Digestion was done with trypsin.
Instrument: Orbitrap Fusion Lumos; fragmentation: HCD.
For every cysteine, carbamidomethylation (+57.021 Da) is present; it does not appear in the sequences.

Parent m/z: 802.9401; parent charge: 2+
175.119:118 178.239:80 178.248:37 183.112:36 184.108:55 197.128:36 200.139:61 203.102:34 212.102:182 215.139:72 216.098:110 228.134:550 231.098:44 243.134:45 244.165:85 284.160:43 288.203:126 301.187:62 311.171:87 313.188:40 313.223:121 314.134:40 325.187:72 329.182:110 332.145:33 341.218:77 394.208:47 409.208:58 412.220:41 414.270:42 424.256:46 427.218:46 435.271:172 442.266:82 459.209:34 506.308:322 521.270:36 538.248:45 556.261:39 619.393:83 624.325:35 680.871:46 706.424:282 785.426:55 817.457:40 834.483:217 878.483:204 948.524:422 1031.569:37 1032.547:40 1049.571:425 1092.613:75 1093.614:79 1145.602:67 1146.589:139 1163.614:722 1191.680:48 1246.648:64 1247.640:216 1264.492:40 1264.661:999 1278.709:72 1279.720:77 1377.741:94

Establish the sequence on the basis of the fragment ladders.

The precursor ion (m/z 802.9401, charge 2+) has a neutral mass of 1603.866 Da.

y series from the C-terminal end, starting value H2O + H+ (19.018):
y1 175.119: +156.101 = R
y2 288.203: +113.084 = L/I
y3 435.271: +147.068 = F
y4 506.308: +71.037 = A
y5 619.393: +113.085 = L/I
y6 706.424: +87.031 = S
y7 834.483: +128.059 = Q
y8 948.524: +114.041 = N
y9 1049.571: +101.047 = T
y10 1163.614: +114.043 = N
y11 1264.661: +101.047 = T
y12 1377.741: +113.080 = L/I
Delta mass, final y ion to intact peptide (MH+): 227.13 = possibly A + R, or L/I + N, or Q + V (order not shown)

The b series is read from the N-terminus and starts from a proton (1.007):
b? 228.134: +227.127 = possibly A + R, or L/I + N, or Q + V (order not shown)
b? 341.218: +113.084 = L/I
b? 442.266: +101.048 = T

That gives (227.127 Da)LTNTNQSLAFLR; these steps do not settle the rest. Leu and Ile weigh the same, so both are written L.

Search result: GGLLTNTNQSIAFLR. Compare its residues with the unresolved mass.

GGL accounts for the 227.127 gap (calc. 227.127).
Total: 1603.868 Da calculated, 1603.866 Da from the precursor.

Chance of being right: 0.99
Peaks accounted for:
| m/z | ion |
|---|---|
| 1264.66 | y11 |
| 1163.61 | y10 |
| 228.13 | b3 |
| 1049.57 | y9 |
| 948.52 | y8 |
| 506.31 | y4 |
| 706.42 | y6 |
| 834.48 | y7 |
| 1247.64 | y11-NH3 |
| 435.27 | y3 |
| 1146.59 | y10-NH3 |
| 288.20 | y2 |
| 313.22 | a4 |
| 175.12 | y1 |
| 329.18 | internal LTN |
| 216.10 | internal TN |
| 1377.74 | y12 |
| 311.17 | internal LTN-H2O |
| 619.39 | y5 |
| 442.27 | b5 |
| 341.22 | b4 |
| 215.14 | internal LT |
| 1145.60 | y10-H2O |
| 1246.65 | y11-H2O |
| 200.14 | a3 |
| 424.26 | b5-H2O |
| 414.27 | a5 |
| 817.46 | y7-NH3 |
| 1032.55 | y9-NH3 |
| 1031.57 | y9-H2O |
| 197.13 | internal LT-H2O |
| 624.33 | y11-NH3^2 |